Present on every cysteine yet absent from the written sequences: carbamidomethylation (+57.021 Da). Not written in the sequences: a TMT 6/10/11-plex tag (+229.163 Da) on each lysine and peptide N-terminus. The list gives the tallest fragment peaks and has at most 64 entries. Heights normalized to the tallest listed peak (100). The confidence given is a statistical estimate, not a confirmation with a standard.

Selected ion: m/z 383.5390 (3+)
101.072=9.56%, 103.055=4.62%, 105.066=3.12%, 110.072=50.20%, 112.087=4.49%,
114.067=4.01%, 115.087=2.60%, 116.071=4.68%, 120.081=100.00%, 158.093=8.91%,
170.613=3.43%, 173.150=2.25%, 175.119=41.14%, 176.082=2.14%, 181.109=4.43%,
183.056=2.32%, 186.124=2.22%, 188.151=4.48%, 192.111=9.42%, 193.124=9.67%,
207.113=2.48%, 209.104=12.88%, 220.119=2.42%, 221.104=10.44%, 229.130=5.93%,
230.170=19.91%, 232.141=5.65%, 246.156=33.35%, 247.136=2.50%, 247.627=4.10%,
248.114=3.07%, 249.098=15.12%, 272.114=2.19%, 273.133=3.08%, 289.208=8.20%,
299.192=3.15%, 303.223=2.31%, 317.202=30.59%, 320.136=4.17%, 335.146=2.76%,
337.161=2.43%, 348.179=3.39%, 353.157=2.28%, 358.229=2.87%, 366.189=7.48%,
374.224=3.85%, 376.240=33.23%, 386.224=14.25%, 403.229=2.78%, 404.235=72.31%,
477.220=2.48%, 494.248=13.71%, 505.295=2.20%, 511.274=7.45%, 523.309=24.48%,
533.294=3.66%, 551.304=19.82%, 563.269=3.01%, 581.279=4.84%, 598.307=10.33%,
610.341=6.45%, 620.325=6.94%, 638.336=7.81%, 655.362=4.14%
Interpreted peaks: 175.119 -> y1 | 246.156 -> y2 | 192.111 -> y3 2+ | 511.274 -> y4 | 598.307 -> y5 | 317.202 -> b1 | 404.235 -> b2 | 551.304 -> b3 | 638.336 -> b4 | 158.093 -> y1-NH3 | 229.130 -> y2-NH3 | 366.189 -> y3-NH3 | 494.248 -> y4-NH3 | 247.627 -> y4-NH3 2+ | 581.279 -> y5-NH3 | 386.224 -> b2-H2O | 533.294 -> b3-H2O | 620.325 -> b4-H2O | 289.208 -> a1 | 376.240 -> a2 | 523.309 -> a3 | 610.341 -> a4 | 181.109 -> internal-HA-CO | 209.104 -> internal-HA | 335.146 -> internal-SQH-H2O | 337.161 -> internal-QHA | 353.157 -> internal-SQH | 101.072 -> imm. Q | 110.072 -> imm. H | 112.087 -> imm. R-NH3 | 120.081 -> imm. F | 230.170 -> tag ion
Candidates, best first:
#1 SSFSQHAR 99%
Modifications: only the fixed ones; Theoretical neutral mass: 1147.5937 Da; Share of listed intensity explained: 82%; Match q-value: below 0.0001; From protein: Prelamin-A/C (Lmna, P48678); Protein positions: 428-435; Measured neutral mass: 1147.595 Da

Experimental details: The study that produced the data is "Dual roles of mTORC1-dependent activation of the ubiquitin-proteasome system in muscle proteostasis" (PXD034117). The material is from Mus musculus. Sample details: material: skeletal muscle. Cleavage enzyme: trypsin. Which instrument? Q Exactive HF.